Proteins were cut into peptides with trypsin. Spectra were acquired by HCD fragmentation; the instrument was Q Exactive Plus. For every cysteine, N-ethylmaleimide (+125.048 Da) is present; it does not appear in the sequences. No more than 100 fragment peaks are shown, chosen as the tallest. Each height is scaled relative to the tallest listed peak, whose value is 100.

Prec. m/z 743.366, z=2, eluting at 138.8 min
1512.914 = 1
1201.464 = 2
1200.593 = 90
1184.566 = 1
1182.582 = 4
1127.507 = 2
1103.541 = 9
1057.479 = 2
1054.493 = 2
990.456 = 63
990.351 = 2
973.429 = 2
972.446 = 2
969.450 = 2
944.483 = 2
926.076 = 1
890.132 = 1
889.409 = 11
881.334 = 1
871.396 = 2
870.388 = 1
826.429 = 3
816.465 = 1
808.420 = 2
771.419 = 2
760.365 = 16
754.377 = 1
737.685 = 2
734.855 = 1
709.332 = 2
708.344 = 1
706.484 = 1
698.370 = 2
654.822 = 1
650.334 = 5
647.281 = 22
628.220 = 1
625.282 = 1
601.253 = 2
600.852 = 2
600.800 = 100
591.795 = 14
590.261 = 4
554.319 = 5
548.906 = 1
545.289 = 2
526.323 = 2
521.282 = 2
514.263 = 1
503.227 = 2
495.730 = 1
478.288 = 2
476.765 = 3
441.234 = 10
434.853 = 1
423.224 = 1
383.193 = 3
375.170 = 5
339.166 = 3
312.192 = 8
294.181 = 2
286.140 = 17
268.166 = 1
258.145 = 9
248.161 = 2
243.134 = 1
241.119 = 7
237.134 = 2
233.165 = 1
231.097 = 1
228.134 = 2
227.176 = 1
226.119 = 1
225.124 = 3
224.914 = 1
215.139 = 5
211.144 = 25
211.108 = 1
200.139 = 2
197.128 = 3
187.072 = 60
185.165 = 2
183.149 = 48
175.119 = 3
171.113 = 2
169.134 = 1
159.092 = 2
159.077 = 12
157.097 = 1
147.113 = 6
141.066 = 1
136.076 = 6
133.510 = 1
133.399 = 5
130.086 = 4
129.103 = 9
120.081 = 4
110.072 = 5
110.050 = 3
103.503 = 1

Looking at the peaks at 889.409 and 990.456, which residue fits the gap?
The gap amounts to 101.047; the matching residue is threonine (T) at residue mass 101.048.

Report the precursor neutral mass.
1484.717 Da = 2 × (m/z − 1.00728).

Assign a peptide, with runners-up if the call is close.
DAVPITEIGSQCK [99%]

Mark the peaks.
- 600.800: y10 2+
- 1200.593: y10
- 990.456: y8
- 187.072: b2
- 183.149: int(PI-CO)
- 211.144: int(PI)
- 647.281: y5
- 286.140: b3
- 760.365: y6
- 591.795: y10-H2O 2+
- 159.077: a2
- 889.409: y7
- 441.234: int(PITE)
- 1103.541: y9
- 258.145: a3
- 129.103: y1-H2O
- 312.192: int(PIT)
- 147.113: y1
- 650.334: y11 2+
- 554.319: int(PITEI)
- 215.139: int(IT)
- 375.170: y2
- 590.261: y4
- 1182.582: y10-H2O
- 130.086: y1-NH3
- 197.128: int(VP)
- 383.193: b4
- 225.124: int(EI-H2O)
- 871.396: y7-H2O
- 294.181: int(PIT-H2O)
- 503.227: y3
- 972.446: y8-H2O
- 171.113: int(AV)
- 973.429: y8-NH3
- 231.097: int(TE)
- 243.134: int(EI)
- 169.134: int(VP-CO)
- 734.855: p-NH3 2+
- 495.730: y8 2+
- 268.166: int(AVP)

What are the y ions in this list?
y1, y2, y3, y4, y5, y6, y7, y8, y9, y10 and y11.

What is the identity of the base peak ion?
That's y10 2+ at m/z 600.800, in other words the last 10 residues (PITEIGSQCK), charge 2+.

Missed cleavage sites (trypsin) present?
Missed sites: 0.

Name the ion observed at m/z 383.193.
Ion b4 is the peak at m/z 383.193: the first 4 residues (DAVP), charge 1+.